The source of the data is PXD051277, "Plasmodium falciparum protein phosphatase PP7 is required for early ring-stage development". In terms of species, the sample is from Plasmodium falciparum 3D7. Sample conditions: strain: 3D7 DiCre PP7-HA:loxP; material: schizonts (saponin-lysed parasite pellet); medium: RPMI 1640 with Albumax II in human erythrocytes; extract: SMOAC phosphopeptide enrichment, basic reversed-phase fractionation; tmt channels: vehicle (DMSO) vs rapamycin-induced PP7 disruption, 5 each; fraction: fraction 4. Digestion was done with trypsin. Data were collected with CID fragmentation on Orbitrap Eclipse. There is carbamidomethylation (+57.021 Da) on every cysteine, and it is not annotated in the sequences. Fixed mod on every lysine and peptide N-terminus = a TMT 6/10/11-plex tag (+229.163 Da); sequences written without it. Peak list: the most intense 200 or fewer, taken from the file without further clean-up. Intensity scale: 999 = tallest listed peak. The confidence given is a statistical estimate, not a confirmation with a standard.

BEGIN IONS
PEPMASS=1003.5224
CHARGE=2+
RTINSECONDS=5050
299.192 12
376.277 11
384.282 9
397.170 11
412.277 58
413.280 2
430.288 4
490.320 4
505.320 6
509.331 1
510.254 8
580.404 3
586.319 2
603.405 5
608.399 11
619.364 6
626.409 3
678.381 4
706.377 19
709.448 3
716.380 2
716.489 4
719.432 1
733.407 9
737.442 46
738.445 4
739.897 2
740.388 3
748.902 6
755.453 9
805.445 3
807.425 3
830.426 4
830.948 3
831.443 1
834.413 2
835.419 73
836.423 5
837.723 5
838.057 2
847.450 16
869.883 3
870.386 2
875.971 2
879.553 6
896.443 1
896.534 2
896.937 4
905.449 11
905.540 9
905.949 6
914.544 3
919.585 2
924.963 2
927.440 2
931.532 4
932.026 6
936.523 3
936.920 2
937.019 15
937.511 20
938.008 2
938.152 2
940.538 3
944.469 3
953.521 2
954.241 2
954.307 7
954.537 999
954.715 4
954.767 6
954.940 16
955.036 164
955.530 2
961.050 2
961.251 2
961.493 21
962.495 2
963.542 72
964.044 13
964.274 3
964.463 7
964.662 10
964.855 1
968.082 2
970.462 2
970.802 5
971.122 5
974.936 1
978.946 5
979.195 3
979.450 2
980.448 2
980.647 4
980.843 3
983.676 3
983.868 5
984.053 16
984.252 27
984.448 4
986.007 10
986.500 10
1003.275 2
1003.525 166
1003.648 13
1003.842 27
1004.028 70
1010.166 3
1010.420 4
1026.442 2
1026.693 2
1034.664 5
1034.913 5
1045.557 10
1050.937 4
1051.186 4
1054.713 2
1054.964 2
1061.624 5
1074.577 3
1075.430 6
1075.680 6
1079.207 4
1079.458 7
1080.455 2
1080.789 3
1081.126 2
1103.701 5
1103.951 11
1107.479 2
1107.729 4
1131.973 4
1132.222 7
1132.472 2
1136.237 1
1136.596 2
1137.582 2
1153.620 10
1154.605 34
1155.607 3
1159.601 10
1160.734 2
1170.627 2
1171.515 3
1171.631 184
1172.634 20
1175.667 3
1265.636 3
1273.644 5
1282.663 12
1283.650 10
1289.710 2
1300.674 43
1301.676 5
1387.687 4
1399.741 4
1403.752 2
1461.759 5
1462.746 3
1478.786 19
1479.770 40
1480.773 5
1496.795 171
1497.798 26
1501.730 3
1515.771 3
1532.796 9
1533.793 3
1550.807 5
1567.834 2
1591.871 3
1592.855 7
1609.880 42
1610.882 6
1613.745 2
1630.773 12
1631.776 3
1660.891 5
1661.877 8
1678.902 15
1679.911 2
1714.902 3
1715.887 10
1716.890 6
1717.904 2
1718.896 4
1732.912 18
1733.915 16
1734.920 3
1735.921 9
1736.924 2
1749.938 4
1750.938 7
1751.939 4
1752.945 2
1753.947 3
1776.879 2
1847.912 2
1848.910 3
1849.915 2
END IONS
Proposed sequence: S(+79.97)LPVEPLNNNNEK, very strong, 99%
Formula: C78[13C]8H143N20[15N]2O30P | Monoisotopic mass: 2005.0287 Da | Matched intensity: 72% | Cleavages seen: 12 of 12 | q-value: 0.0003 | Source protein: Uncharacterized protein (PF3D7_0918700, Q8I2W6) | Protein positions: 457-469 | Precursor neutral mass: 2005.030 Da | Residues whose order the peaks leave open: none
Peak identities: parent-H3PO4^2+ 954.537 | y8 1171.631 | y11 1496.795 | parent^2+ 1003.525 | b5 835.419 | parent^2+ 13C 1004.028 | b2-H3PO4 412.277 | b5-H3PO4 737.442 | y9 1300.674 | y12 1609.880 | y11-NH3 1479.770 | y8-NH3 1154.605 | y11 13C 1497.798 | y6 961.493 | y8 13C 1172.634 | b4 706.377 | y11-H2O 1478.786 | y5 847.450 | b12 1630.773 | y9-H2O 1282.663 | b1 397.170 | b4-H3PO4 608.399 | y1 376.277 | y9-NH3 1283.650 | y8-H2O 1153.620 | b7 1045.557 | b8 1159.601 | b12-H3PO4 1532.796 | y4 733.407 | b2 510.254 | y12-NH3 1592.855 | y11^2+ 748.902 | y12 13C 1610.882 | y2 505.320 | y3 619.364 | y11-NH3 13C 1480.773 | b5 13C 836.423 | y9 13C 1301.676 | b9 1273.644 | b8-H3PO4 1061.624 | y5-NH3 830.426 | b10 1387.687 | a4 678.381 | y10 1399.741 | b5-H3PO4 13C 738.445 | b11 1501.730 | a5 807.425 | b9-H3PO4 1175.667 | y8-NH3 13C 1155.607 | y12^2+ 805.445 | b12-H3PO4 13C 1533.793 | y12-H2O 1591.871 | y11-NH3^2+ 740.388 | b12 13C 1631.776 | y7 1074.577 | y6-NH3 944.469 | b11-H3PO4 1403.752 | b10-H3PO4 1289.710 | y11-H2O^2+ 739.897 | y8^2+ 586.319 | b2-H3PO4 13C 413.280 | y6 13C 962.495 | y4-NH3 716.380 | b12-NH3 1613.745 | b3-H3PO4 509.331